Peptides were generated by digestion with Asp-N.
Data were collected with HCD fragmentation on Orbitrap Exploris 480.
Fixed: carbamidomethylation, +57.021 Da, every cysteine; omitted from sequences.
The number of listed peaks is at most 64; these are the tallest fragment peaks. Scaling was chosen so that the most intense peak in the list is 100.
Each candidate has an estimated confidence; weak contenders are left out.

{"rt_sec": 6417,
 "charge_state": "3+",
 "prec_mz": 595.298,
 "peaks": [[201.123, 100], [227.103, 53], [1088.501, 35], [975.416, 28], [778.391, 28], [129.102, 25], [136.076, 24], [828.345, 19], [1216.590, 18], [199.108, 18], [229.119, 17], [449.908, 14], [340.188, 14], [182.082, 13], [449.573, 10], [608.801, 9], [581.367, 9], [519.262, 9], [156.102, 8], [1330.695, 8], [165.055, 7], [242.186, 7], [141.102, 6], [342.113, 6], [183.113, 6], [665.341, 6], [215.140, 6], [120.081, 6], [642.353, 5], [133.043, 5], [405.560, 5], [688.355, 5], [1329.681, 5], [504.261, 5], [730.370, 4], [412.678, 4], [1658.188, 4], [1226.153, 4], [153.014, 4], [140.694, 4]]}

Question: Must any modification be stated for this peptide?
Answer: No.

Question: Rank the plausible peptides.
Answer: DIPEIKLFGRWSCY, 99%

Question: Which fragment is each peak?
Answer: 120.081 is F immonium; 133.043 is C(cam) immonium; 136.076 is Y immonium; 182.082 is y1; 199.108 is int(PE-CO); 201.123 is a2; 227.103 is int(PE); 229.119 is b2; 242.186 is int(IK); 340.188 is b6-NH3 2+; 342.113 is y2; 519.262 is y12 3+; 581.367 is int(PEIKL); 608.801 is y9 2+; 665.341 is y10 2+; 778.391 is y12 2+; 828.345 is y6; 975.416 is y7; 1088.501 is y8; 1216.590 is y9; 1329.681 is y10; 1330.695 is y10 M+1